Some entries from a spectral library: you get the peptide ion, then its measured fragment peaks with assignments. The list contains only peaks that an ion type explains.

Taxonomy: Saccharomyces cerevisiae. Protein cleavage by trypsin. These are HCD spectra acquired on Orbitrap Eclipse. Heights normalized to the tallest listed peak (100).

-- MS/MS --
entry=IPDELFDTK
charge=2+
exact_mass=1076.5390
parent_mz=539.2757
m/z RelativeIntensity assignment
482.734 100 y(8) 2+
964.472 66 y(8)
867.406 43 y(7)
248.160 42 y(2)
717.307 27 int PDELFD
752.377 20 y(6)
342.128 13 int PDE
830.385 13 b(7)
213.085 12 int PD
510.256 10 y(4)
623.344 9 y(5)
455.213 9 b(4)
183.148 8 a(2)
217.080 6 int DT
363.187 5 y(3)
185.092 5 int PD-CO
245.078 5 int DE
Estimated probability: 99%

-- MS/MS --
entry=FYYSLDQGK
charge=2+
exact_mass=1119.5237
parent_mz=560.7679
m/z RelativeIntensity assignment
810.396 100 y(7)
283.143 90 a(2)
647.333 46 y(6)
629.323 27 y(6)-H2O
311.138 23 b(2)
332.195 22 y(3)
792.385 18 y(7)-H2O
447.220 18 y(4)
973.458 16 y(8)
315.165 13 y(3)-NH3
204.133 9 y(2)
314.182 9 y(3)-H2O
Estimated probability: 99%